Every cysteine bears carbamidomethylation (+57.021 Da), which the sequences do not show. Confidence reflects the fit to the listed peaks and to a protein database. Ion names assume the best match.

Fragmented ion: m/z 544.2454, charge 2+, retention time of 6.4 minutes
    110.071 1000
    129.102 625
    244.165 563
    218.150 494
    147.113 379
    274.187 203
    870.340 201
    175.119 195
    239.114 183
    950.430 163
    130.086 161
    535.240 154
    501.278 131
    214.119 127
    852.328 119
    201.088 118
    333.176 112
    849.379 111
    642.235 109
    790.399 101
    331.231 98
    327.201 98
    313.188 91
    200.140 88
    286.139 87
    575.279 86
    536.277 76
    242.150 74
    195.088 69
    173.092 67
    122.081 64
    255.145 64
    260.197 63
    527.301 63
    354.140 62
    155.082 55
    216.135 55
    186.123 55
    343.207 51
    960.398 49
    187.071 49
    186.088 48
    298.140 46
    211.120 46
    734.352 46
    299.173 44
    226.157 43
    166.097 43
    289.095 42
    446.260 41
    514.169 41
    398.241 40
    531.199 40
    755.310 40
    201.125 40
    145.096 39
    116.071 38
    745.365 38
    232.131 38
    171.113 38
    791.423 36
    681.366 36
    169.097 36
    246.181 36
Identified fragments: 110.071 [imm(H)], 129.102 [y1-H2O], 218.150 [y2], 147.113 [y1], 870.340 [b7], 239.114 [b2], 950.430 [y8], 130.086 [y1-NH3], 535.240 [prec-H2O++], 852.328 [b7-H2O], 333.176 [y3], 849.379 [y7], 642.235 [b5], 200.140 [y2-H2O], 242.150 [internal-QL], 354.140 [b3], 187.071 [internal-DA], 211.120 [a2], 734.352 [y6], 289.095 [internal-CQ], 446.260 [y4], 514.169 [b4], 755.310 [b6], 201.125 [y2-NH3]
Leading candidate: HTDCQLDAK
Reliability: near certain
Error: -0.1 ppm
Intensity explained: 57%
Precursor neutral mass: 1086.476 Da

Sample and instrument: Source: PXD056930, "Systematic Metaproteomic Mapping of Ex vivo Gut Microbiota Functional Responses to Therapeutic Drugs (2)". The sample: organism: human gut metagenome; material: feces (ex vivo cultured gut microbiota). Cleaved with trypsin. Fragment spectra were generated by HCD and measured on Orbitrap Exploris 480.